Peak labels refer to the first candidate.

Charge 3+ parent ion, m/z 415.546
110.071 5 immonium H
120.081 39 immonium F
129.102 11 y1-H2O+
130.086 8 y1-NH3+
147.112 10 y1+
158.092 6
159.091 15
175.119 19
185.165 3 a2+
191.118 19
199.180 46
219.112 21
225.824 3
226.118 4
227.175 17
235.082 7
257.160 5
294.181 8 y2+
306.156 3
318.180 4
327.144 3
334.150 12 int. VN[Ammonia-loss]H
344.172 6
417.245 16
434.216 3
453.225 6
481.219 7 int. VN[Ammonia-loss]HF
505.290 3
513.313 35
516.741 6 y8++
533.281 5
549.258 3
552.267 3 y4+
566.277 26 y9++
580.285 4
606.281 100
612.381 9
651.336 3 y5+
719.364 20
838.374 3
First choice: LVN[Ammonia-loss]HFVEEFK
Estimated probability: 0.70

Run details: The biological material was derived from Homo sapiens. Sample details: strain: Expi293F; material: purified recombinant PBAF complex bound to acetylated nucleosome; treatment: DSS cross-linking with ADP-BeF3. Protease used: trypsin. The instrument was Q Exactive, and the fragmentation method was HCD.